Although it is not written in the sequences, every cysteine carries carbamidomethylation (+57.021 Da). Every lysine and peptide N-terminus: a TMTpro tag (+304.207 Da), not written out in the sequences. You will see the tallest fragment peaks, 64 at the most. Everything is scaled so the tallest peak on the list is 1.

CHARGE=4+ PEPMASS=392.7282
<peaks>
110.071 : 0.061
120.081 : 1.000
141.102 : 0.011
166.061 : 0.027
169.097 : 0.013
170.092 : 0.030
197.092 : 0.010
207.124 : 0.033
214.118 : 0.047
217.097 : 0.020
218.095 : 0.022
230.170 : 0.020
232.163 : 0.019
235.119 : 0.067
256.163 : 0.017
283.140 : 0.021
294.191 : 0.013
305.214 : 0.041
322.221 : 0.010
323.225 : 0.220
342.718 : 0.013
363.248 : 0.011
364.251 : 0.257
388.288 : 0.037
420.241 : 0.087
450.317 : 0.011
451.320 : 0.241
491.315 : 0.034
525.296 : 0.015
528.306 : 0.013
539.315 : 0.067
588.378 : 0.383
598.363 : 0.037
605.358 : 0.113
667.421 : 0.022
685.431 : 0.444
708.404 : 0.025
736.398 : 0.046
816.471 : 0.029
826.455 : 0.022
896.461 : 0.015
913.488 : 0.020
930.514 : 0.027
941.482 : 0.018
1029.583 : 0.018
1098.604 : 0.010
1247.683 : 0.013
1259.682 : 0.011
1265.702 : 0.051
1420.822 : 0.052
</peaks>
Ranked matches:
#1 FSVNMPHK (0.99)
Monoisotopic mass: 1566.8838 Da
Error: -0.0 ppm
Matched intensity: 65%
Cleavages seen: 6 of 7
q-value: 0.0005
Organism: Rattus norvegicus
Order taken from the database: F1-S2
Identified fragments:
451.320  y1
588.378  y2
685.431  y3
816.471  y4
930.514  y5
1029.583  y6
539.315  b2
667.421  y3-18
913.488  y5-17
1098.604  y7-18
207.124  int. PH-28
214.118  int. VN
235.119  int. PH
110.071  H immonium
120.081  F immonium
305.214  whole tag

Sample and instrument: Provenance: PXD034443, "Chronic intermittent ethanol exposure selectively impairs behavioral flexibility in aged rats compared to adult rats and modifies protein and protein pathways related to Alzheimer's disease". This sample is of Rattus norvegicus origin. Sample details: material: hippocampus; time: young adult (8 weeks old at start); tmt mix: ethanol gavage and water gavage rats; fraction: 19. Proteins were digested with trypsin. These spectra were measured on Q Exactive HF.